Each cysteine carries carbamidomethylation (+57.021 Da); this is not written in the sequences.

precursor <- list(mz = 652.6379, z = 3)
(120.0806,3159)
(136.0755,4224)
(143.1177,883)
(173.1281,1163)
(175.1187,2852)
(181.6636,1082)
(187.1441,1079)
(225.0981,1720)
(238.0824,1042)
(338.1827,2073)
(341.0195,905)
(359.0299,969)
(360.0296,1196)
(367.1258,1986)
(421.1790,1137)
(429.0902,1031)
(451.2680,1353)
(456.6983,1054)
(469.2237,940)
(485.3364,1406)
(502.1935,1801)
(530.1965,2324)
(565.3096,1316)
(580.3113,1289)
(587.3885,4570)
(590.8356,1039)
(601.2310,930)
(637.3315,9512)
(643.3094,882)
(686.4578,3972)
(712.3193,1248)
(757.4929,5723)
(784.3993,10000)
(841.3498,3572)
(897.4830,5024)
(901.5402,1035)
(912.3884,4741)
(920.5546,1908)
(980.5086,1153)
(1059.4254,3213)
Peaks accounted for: y1 at 175.12, y3 at 451.27, y4 at 580.31, y5 at 637.33, y6 at 784.40, y7 at 897.48, b2 at 225.10, b3 at 338.18, b4 at 469.22, b8 at 841.35, b8 2+ at 421.18, b9 at 912.39, b9 2+ at 456.70, b10 at 1059.43, immonium F at 120.08, immonium Y at 136.08
Call: SHLMGEGEAM(ox)LFGEYIR
Match confidence: confident, 99%
Lower-ranked matches: none in contention
Mods: oxidation on M10
Formula: C85H130N22O27S2
Calculated monoisotopic mass: 1954.8917 Da
Precursor error: +0.1 ppm
Bonds covered: 11 of 16
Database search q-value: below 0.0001
Protein match: Polyketide synthase Pks13 (pks13, I6X8D2)
Taxon: Mycobacterium tuberculosis
Precursor neutral mass: 1954.892 Da
Order not shown by the fragments: S1-H2, G5-E8, Y15-I16

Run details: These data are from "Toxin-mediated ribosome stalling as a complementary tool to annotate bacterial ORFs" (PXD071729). The sample is from Mycobacterium tuberculosis H37Rv. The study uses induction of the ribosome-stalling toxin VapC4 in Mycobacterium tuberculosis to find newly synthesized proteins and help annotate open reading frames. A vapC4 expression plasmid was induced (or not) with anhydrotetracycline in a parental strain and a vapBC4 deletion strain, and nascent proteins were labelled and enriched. Digestion: trypsin. MS used: Orbitrap Eclipse.